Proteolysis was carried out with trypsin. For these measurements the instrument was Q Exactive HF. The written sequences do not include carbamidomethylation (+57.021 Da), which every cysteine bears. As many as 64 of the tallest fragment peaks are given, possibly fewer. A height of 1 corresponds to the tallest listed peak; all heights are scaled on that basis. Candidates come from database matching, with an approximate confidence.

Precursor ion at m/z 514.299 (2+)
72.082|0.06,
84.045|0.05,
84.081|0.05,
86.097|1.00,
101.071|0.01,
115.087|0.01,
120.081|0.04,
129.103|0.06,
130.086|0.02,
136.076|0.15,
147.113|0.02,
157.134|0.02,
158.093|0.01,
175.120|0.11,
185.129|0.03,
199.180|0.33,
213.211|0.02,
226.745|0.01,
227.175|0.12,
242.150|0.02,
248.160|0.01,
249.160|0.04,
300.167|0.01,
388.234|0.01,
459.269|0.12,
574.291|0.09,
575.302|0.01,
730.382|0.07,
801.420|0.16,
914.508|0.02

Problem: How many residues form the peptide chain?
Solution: A total of 11 residues.

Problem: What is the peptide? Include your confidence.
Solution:
1. ILAGVDAAAAR: almost certain

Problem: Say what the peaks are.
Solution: y1 = 175.120 | y4 = 388.234 | y5 = 459.269 | y6 = 574.291 | y8 = 730.382 | y9 = 801.420 | y10 = 914.508 | b2 = 227.175 | y1-NH3 = 158.093 | y3-NH3 = 300.167 | a2 = 199.180 | int. LA-CO = 157.134 | int. LA = 185.129 | int. LAG = 242.150 | V immonium = 72.082 | L/I immonium = 86.097